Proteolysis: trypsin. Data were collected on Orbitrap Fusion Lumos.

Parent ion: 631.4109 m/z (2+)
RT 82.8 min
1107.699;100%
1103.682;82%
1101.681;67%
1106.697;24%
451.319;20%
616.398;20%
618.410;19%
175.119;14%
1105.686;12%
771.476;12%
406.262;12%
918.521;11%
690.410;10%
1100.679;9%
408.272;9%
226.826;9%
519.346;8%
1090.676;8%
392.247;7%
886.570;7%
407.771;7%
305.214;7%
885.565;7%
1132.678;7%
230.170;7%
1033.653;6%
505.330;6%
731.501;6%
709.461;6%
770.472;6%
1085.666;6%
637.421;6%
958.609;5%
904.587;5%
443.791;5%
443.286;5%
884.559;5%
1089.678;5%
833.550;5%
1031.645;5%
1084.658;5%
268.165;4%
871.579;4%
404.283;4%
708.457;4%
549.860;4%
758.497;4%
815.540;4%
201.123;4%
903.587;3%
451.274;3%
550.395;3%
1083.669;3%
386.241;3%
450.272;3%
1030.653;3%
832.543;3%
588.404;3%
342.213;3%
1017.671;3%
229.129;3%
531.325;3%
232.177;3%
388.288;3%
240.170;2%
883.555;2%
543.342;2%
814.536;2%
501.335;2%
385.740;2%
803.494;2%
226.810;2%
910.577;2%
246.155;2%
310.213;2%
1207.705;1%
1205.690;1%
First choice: [TMTpro]-SILLTALAR
Chance of being right: 90%
Mods: a TMTpro tag on the N-terminus; Chemical formula: C51[13C]7H105N13[15N]2O15; Theoretical neutral mass: 1260.8090 Da; Matched intensity: 14%; Backbone bonds with an ion: 8 of 8; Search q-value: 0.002
Peak annotations: b3 at 618.410 | y1 at 175.119 | b1 at 392.247 | b6-18 isotope at 886.570 | tag ion at 305.214 | b6-18 at 885.565 | b2 at 505.330 | b4 at 731.501 | b6 at 903.587 | b5 at 832.543 | y3-17 at 342.213 | y2-17 at 229.129 | y5 at 531.325 | b5-18 at 814.536 | y2 at 246.155
Apparently also in the isolation window: [TMTpro]-TPLPGLVTVASVK[TMTpro]/3 at m/z 630.74, with y1 at 451.319 | b3 at 616.398 | y3 at 637.421 | y4 at 708.457 | b5 at 770.472 | b6 at 883.555 | b8 at 1083.669